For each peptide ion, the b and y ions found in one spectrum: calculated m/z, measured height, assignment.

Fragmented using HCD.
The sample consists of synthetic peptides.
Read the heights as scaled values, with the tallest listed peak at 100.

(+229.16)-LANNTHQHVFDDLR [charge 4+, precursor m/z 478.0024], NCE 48
175.12 39 y1
288.20 100 y2
343.25 45 b1
403.23 12 y3
414.29 29 b2
440.75 5 b6++
504.77 3 b7++
518.26 6 y4
528.33 23 b3
642.38 14 b4
665.33 10 y5
743.42 11 b5
764.39 3 y6
880.48 3 b6
901.45 2 y7

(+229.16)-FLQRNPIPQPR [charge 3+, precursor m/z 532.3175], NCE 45
175.12 29 y1
249.15 3 y4++
272.17 39 y2
377.24 57 b1
387.74 31 b4++
400.23 6 y3
444.77 76 b5++
490.32 53 b2
493.29 27 b6++
497.28 100 y4
549.83 16 b7++
553.31 1 y9++
598.36 3 b8++
609.86 2 y10++
610.37 10 y5
618.38 29 b3
662.39 3 b9++
707.42 48 y6
774.48 4 b4
821.46 18 y7
888.53 3 b5
985.58 1 b6
1098.66 1 b7

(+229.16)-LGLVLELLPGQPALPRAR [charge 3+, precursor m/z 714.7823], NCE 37
175.12 11 y1
246.16 4 y2
250.16 4 y4++
343.25 9 b1
390.75 26 y7++
400.28 5 b2
454.77 5 y8++
483.29 3 y9++
499.31 10 y4
513.36 18 b3
531.81 86 y10++
588.35 9 y11++
612.43 48 b4
644.90 7 y12++
683.43 4 y6
725.51 36 b5
765.96 3 y14++
780.48 37 y7
815.49 4 y15++
854.55 100 b6
900.55 10 y17++
908.54 3 y8
949.10 2 b16++
965.56 8 y9
967.64 51 b7
984.61 4 b17++
1062.62 45 y10
1080.72 18 b8
1175.70 3 y11
1234.80 2 b10

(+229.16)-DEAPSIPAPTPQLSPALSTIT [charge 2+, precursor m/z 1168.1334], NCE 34
233.15 1 y2
345.20 5 b1
474.24 17 b2
545.28 41 b3
642.33 5 b4
702.40 11 y7
729.36 42 b5
789.44 2 y8
842.45 100 b6
939.50 7 b7
1010.54 48 b8
1127.63 5 y11
1208.64 28 b10
1325.73 4 y13
1433.75 3 b12
1493.82 5 y15
1546.83 4 b13
1633.86 5 b14

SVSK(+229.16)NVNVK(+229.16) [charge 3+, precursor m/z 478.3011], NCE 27
187.11 12 b2
295.20 4 y3++
316.20 4 b4++
373.22 10 b5++
376.28 42 y1
422.76 15 b6++
475.34 24 y2
529.31 5 b8++
589.39 100 y3
623.90 24 y7++
631.40 9 b4
688.46 8 y4
745.44 9 b5
802.50 6 y5

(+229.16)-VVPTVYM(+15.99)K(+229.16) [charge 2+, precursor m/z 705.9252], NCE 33
329.24 77 b1
376.28 14 y1
428.31 100 b2
492.28 4 y6++
523.31 4 y2
541.81 2 y7++
626.41 6 b4
686.37 9 y3
725.48 11 b5
785.44 2 y4
886.49 2 y5
888.54 6 b6
983.54 38 y6
1035.57 1 b7
1082.61 10 y7

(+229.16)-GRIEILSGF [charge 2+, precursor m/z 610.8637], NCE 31
166.09 83 y1
223.11 61 y2
310.14 32 y3
343.21 91 b4++
399.76 45 b5++
423.22 5 y4
443.29 12 b2
456.30 82 b6++
499.81 100 b7++
528.32 88 b8++
556.38 3 b3
685.42 28 b4
798.50 36 b5
911.59 52 b6
998.62 21 b7
1055.64 18 b8

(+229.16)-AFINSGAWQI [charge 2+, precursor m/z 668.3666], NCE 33
132.10 1 y1
260.16 11 y2
301.21 3 b1
446.24 5 y3
448.28 7 b2
561.36 10 b3
675.40 10 b4
762.43 7 b5
819.46 25 b6
890.49 100 b7
1076.57 17 b8

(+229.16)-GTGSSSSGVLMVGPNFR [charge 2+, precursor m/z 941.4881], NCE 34
175.12 71 y1
287.19 55 b1
322.19 17 y2
388.24 38 b2
445.26 31 b3
532.29 54 b4
533.28 37 y4
590.30 100 y5
619.32 26 b5
689.37 43 y6
706.36 35 b6
793.39 28 b7
820.41 36 y7
850.41 58 b8
949.48 99 b9
1062.56 96 b10
1089.59 34 y10
1176.62 38 y11
1193.60 98 b11
1263.65 35 y12
1292.67 71 b12
1349.69 27 b13
1350.68 41 y13
1437.72 15 y14
1494.74 31 y15
1595.78 13 y16
1707.86 18 b16